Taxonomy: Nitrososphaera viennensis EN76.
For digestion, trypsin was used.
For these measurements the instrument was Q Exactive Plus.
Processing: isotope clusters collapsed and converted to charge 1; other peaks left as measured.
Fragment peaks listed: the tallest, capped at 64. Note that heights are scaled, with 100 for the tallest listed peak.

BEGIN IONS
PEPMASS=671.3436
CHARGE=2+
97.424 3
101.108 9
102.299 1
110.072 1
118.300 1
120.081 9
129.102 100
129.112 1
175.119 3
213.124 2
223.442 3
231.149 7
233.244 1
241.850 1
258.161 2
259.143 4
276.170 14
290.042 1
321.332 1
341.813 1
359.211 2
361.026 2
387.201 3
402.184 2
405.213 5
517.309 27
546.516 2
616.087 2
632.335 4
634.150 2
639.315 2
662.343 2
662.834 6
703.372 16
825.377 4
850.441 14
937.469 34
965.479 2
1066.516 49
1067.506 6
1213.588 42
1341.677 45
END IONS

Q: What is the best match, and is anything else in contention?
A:
  KFESFADLQTR, probability 99%

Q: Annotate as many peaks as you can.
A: y(1) at 175.119, y(4) at 517.309, y(5) at 632.335, y(6) at 703.372, y(7) at 850.441, y(8) at 937.469, y(10) at 1213.588, b(2) at 276.170, b(3) at 405.213, b(5) at 639.315, b(7) at 825.377, b(9) at 1066.516, b(2)-H2O at 258.161, b(2)-NH3 at 259.143, b(3)-H2O at 387.201, a(1) at 101.108, precursor-H2O^2 at 662.343, precursor-NH3^2 at 662.834, precursor at 1341.677, immonium F at 120.081, immonium R at 129.112

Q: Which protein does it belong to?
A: RNA-binding protein (NVIE_028470, A0A060HUK8), residues 74 to 84.

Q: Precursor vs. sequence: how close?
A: Using the theoretical m/z of 671.3435, one obtains an error of +0.1 ppm.

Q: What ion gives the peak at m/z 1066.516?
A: Identity of m/z 1066.516: b(9) - the first 9 residues (KFESFADLQ), charge 1+.

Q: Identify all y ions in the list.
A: y1, y4, y5, y6, y7, y8 and y10.